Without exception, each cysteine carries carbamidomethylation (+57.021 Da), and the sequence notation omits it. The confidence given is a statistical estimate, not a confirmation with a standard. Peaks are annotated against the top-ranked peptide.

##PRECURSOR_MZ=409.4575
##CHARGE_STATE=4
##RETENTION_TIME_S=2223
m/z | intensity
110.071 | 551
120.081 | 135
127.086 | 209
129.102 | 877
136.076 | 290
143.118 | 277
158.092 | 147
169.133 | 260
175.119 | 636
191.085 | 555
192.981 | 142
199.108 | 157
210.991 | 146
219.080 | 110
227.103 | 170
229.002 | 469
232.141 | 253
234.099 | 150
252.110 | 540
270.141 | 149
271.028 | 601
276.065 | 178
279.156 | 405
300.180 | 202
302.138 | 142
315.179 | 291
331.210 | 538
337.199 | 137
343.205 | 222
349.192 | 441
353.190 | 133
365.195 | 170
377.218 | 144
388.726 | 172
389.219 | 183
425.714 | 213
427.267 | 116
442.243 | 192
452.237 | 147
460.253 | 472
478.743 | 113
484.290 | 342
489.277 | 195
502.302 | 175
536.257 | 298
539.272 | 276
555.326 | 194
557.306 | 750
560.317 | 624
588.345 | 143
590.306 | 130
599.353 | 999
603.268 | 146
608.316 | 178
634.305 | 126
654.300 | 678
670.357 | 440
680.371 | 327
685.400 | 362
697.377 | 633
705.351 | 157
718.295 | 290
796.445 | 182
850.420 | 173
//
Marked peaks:
175.119 → y1 +R
232.141 → y2 +G
603.268 → y5 +SHM(+15.99)
302.138 → y5^2
718.295 → y6 +D
365.195 → b4
158.092 → y1-NH3
315.179 → y3-CH4SO
452.237 → y4-CH4SO
539.272 → y5-CH4SO
270.141 → y5-CH4SO^2
654.300 → y6-CH4SO
850.420 → y8-CH4SO
143.118 → a2
337.199 → a4
110.071 → H immonium
Peptide: IGGHLKDPVDSHM(+15.99)GR
Confidence in the match: 0.90
Modifications: oxidation on M13 | Molecular formula: C68H111N23O22S | Theoretical neutral mass: 1633.7995 Da | Error: +0.9 ppm | Backbone bonds with an ion: 5 of 14 | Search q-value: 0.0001 | Protein match: 3-oxoacyl-[acyl-carrier-protein] synthase 1 (kasA, P9WQD9) | Organism: Mycobacterium tuberculosis
Probably co-isolated: GVDCVHANSLR, 3+, precursor 409.87. Ions: y4 489.277, y5 560.317, y6 697.377, y7 796.445

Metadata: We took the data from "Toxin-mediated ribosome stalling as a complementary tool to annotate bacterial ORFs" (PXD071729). Sample species: Mycobacterium tuberculosis H37Rv. The protein sample was treated with trypsin for digestion. Which instrument? Orbitrap Eclipse.